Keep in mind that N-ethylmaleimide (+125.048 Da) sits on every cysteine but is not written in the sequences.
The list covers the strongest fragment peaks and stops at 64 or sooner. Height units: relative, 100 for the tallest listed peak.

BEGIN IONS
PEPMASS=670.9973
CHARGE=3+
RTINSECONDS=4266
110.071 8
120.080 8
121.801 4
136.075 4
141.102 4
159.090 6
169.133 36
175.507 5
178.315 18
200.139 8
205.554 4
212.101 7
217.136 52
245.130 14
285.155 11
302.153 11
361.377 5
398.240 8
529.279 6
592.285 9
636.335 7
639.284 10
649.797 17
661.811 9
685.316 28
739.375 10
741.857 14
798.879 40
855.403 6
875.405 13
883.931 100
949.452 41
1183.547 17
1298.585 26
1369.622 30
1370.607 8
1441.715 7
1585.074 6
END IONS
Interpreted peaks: 110.071 = immonium H; 120.080 = immonium F; 592.285 = b11++; 649.797 = y12++; 685.316 = y13++; 741.857 = y14++; 1298.585 = y12+; 1369.622 = y13+
Peptide matches:
* RPFAGLAM(ox)AHDPPSTPSRS (tentative, 50%)
* RPFAGLAMAH(ox)DPPSTPSRS (speculative, 15%)
* something else (speculative, 35%)
The site of the modification is ambiguous.
Measured neutral mass: 2009.970 Da

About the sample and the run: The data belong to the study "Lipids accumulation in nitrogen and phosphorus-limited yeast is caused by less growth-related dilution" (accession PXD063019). Organisms in this study: Yarrowia lipolytica and Rhodotorula toruloides. Sample details: strain: IFO0880; material: cells; method: label-free data-dependent acquisition, Orbitrap Fusion Lumos. Protease: trypsin. Fragmented by HCD.